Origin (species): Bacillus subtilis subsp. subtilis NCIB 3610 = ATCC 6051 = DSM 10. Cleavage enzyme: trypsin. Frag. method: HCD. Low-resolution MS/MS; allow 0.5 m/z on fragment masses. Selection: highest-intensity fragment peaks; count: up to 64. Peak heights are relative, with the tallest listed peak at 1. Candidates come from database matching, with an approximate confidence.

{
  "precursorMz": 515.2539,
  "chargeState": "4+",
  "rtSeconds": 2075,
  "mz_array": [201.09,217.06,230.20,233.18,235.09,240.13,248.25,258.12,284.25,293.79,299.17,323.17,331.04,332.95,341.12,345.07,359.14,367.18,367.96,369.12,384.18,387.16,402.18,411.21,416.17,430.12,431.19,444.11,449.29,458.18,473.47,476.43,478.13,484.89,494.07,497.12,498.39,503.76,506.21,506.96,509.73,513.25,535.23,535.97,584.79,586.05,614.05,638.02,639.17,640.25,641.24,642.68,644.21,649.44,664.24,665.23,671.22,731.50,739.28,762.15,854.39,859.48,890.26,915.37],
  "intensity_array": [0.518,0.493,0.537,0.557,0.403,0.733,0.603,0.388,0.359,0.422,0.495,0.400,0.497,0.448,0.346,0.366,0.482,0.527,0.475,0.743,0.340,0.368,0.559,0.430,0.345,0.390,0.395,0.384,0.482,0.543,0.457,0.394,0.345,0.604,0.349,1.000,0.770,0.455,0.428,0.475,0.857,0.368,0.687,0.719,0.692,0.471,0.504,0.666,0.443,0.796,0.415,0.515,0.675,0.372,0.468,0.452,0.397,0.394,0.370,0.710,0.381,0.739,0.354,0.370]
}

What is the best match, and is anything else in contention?
1) GAGAHGYFEVTNDVTKYTK: 0.99

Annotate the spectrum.
248.25 = y2, 411.21 = y3, 535.23 = y9++, 584.79 = y10++, 614.05 = b7, 640.25 = y5, 641.24 = y5 M+1, 649.44 = y11++, 739.28 = y6, 854.39 = y7, 890.26 = b9